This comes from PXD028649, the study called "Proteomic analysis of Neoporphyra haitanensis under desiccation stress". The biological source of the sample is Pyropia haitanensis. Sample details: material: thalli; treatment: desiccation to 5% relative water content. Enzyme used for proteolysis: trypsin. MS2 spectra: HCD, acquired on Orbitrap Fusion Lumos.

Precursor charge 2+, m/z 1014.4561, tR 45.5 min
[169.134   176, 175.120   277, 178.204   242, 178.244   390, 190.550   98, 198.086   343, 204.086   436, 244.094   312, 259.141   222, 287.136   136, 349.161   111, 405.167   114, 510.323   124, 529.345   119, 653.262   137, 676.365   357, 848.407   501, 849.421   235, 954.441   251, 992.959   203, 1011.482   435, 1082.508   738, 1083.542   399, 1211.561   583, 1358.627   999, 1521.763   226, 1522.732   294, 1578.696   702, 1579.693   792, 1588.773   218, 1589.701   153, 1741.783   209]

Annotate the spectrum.
y1: 175.12
y6: 676.37
y8: 848.41
y9: 1011.48
y10: 1082.51
y11: 1211.56
y12: 1358.63
y14: 1578.70
y15: 1741.78
b4: 287.14
y2-NH3: 259.14
b3-H2O: 198.09
y14 13C: 1579.69

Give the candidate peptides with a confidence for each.
1. GTGAYGYFQ(+0.98)AYGDESALTR (prob. 99%)